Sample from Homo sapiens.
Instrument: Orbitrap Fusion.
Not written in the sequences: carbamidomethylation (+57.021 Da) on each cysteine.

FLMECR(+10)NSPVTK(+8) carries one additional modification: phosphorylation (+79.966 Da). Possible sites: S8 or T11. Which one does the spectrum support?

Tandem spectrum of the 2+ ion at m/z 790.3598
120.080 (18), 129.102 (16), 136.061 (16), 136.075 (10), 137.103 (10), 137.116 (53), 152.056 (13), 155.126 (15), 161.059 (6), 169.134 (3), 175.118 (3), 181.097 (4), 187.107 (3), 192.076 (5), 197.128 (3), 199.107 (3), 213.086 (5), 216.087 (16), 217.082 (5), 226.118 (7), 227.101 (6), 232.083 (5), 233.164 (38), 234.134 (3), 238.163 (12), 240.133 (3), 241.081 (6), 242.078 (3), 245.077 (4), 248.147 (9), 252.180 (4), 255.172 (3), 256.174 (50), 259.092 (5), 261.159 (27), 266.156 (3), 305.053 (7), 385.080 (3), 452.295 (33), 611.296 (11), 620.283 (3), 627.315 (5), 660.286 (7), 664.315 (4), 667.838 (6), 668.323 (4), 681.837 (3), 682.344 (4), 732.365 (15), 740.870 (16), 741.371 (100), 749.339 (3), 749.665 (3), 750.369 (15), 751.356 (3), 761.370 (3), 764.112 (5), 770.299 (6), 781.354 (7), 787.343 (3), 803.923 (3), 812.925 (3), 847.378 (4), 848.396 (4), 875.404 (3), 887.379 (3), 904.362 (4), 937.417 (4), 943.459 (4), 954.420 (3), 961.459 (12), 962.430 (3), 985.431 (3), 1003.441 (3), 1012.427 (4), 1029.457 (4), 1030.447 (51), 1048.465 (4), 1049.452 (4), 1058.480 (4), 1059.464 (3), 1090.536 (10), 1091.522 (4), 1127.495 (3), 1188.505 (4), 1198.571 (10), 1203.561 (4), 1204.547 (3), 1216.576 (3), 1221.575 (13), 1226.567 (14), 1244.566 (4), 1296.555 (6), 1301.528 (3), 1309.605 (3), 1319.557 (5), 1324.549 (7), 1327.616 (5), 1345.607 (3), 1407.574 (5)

Placement on S8 fits y2 at 256.174, y4 at 452.295 and b10 at 1324.549; placement on T11 does not. Modification site S8, peptide FLMECR(+10)NS(ph)PVTK(+8).

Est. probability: 0.99
Assigned peaks: y1 at 155.126 | y2 at 256.174 | y4 at 452.295 | y8 at 1059.464 | y9 at 1188.505 | y10 at 1319.557 | y10²⁺ at 660.286 | b2 at 261.159 | b6 at 847.378 | b10 at 1324.549 | y1-H2O at 137.116 | y2-H2O at 238.163 | y9-H3PO4 at 1090.536 | y10-H3PO4 at 1221.575 | y10-H2O at 1301.528 | y10-H3PO4²⁺ at 611.296 | y11-H3PO4²⁺ at 667.838 | b8-H3PO4 at 1030.447 | b9-H3PO4 at 1127.495 | b10-H3PO4 at 1226.567 | b11-H3PO4 at 1327.616 | b11-H2O at 1407.574 | b11-H3PO4²⁺ at 664.315 | a2 at 233.164 | a10 at 1296.555 | prec-H3PO4²⁺ at 741.371 | prec-H2O²⁺ at 781.354 | PV-CO internal at 169.134 | PV internal at 197.128 | imm. F at 120.080 | b6 iso1 at 848.396 | y9-H3PO4 iso1 at 1091.522